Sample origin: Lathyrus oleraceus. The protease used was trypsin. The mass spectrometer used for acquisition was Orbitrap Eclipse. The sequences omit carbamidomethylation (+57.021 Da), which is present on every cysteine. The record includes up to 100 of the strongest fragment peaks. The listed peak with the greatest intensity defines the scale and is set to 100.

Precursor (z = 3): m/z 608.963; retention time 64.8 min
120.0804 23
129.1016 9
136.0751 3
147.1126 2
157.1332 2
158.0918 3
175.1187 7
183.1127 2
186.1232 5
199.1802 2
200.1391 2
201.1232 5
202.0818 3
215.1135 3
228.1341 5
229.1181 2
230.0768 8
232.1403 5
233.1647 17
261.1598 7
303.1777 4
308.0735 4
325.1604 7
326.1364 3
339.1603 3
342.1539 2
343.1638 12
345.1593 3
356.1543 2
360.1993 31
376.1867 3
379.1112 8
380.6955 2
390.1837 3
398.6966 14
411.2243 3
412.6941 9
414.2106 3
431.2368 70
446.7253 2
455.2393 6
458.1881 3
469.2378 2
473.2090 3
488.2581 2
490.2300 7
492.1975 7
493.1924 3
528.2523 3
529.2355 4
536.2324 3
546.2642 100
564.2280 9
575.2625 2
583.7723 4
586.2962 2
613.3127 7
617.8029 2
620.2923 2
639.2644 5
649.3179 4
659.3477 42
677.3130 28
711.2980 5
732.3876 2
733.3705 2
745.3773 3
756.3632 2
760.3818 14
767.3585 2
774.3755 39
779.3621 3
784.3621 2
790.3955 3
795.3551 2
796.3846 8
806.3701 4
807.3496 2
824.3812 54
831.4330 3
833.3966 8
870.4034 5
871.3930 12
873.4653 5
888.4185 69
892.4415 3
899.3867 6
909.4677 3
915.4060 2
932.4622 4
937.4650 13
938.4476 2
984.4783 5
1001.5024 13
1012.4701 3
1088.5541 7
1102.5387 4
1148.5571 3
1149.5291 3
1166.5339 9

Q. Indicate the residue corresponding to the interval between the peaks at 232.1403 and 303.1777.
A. The spacing of 71.0374 matches alanine (A), whose residue mass is 71.0371.

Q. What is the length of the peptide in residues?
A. It has 17 residues.

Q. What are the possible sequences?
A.
* GKM(+15.99)CALFINDLDAGAGR: near certain, 99%

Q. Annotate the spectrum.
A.
- imm F, 120.0804
- y1-NH3, 158.0918
- y1, 175.1187
- b2, 186.1232
- int(IN-CO), 200.1391
- int(DL-CO), 201.1232
- int(ND-CO), 202.0818
- y2-NH3, 215.1135
- int(IN), 228.1341
- int(DL), 229.1181
- int(ND), 230.0768
- y2, 232.1403
- int(LF-CO), 233.1647
- int(LF), 261.1598
- y3, 303.1777
- int(M(+15.99)C), 308.0735
- b6^2+, 339.1603
- int(IND), 343.1638
- int(CAL), 345.1593
- y4, 360.1993
- int(M(+15.99)CA), 379.1112
- b7^2+, 412.6941
- y5-NH3, 414.2106
- y5, 431.2368
- int(NDLD), 458.1881
- b8^2+, 469.2378
- int(FIND), 490.2300
- int(M(+15.99)CAL), 492.1975
- b4, 493.1924
- y6-H2O, 528.2523
- y6-NH3, 529.2355
- a5, 536.2324
- y6, 546.2642
- b5, 564.2280
- b10-NH3^2+, 575.2625
- b10^2+, 583.7723
- b6-CH4SO, 613.3127
- a6, 649.3179
- y7, 659.3477
- b6, 677.3130
- y8-H2O, 756.3632
- b7-CH4SO, 760.3818
- y8, 774.3755
- a7, 796.3846
- b7-H2O, 806.3701
- b7-NH3, 807.3496
- b7, 824.3812
- y9-H2O, 870.4034
- y9-NH3, 871.3930
- b8-CH4SO, 873.4653
- y9, 888.4185
- a8, 909.4677
- b8, 937.4650
- y10-NH3, 984.4783
- y10, 1001.5024
- b10-CH4SO, 1102.5387
- b10, 1166.5339

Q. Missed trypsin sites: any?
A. Yes: after K2 (1 in all).